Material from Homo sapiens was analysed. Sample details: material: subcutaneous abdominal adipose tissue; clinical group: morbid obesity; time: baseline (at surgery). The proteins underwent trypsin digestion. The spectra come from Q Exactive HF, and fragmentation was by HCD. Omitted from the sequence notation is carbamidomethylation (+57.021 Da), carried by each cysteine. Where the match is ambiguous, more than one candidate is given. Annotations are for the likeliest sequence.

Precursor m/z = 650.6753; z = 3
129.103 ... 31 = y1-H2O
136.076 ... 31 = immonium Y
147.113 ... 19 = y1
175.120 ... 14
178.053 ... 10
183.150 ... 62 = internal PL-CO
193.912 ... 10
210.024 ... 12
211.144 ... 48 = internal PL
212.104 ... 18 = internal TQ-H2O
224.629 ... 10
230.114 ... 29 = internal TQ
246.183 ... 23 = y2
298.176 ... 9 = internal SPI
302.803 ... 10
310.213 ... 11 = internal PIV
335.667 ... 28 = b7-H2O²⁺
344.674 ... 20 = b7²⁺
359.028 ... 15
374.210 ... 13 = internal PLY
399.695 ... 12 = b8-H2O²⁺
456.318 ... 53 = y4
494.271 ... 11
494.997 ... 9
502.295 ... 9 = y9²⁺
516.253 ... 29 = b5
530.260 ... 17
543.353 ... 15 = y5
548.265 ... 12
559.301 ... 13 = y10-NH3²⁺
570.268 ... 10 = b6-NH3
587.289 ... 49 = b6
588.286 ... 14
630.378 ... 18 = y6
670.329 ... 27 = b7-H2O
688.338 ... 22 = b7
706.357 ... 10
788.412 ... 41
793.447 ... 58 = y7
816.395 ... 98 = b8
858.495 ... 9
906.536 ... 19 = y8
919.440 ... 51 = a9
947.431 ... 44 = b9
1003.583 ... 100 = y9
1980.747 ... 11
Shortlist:
- RSSQGATQMPLYSSPIVK	99%
Chemical formula: C84H140N24O27S
Calculated mass: 1949.0040 Da
Precursor mass error: +0.0 ppm
Explained intensity: 82%
Backbone bonds with an ion: 12 of 17
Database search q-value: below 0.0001
Organism: Homo sapiens
Order taken from the database: R1-G5, P15-I16